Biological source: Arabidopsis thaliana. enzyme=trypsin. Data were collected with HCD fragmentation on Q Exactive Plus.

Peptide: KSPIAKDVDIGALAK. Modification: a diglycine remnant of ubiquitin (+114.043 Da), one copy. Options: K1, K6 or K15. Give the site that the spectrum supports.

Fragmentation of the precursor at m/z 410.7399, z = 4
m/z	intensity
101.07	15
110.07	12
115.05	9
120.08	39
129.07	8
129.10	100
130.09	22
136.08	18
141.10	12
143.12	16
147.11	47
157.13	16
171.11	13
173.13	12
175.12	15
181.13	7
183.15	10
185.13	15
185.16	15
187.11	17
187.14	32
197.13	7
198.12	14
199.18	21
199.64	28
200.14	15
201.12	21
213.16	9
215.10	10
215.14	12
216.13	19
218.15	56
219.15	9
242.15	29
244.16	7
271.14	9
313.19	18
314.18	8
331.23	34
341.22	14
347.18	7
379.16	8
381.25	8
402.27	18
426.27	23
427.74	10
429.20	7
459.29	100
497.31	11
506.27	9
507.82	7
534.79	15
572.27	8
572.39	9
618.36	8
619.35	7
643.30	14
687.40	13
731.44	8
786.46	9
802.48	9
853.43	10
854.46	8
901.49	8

Judged by b2+ at 216.13, b3+ at 313.19 and b4+ at 426.27, the fit is to K6 and not to K1. The evidence from y1+ at 147.11, y2+ at 218.15 and y5+ at 459.29 fits K6 and not K15. KSPIAK(gg)DVDIGALAK, modified at K6.

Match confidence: secure
Matched peaks:
y1-H2O+ 129.10
y5+ 459.29
y2+ 218.15
y1+ 147.11
y3+ 331.23
IGA internal 242.15
b4+ 426.27
y1-NH3+ 130.09
y2-NH3+ 201.12
b2+ 216.13
b3+ 313.19
y4+ 402.27
b9++ 534.79
y2-H2O+ 200.14
b2-H2O+ 198.12
y7+ 687.40
b5+ 497.31
b7++ 427.74
y8+ 786.46
y9+ 901.49
K(gg)DVD internal 572.27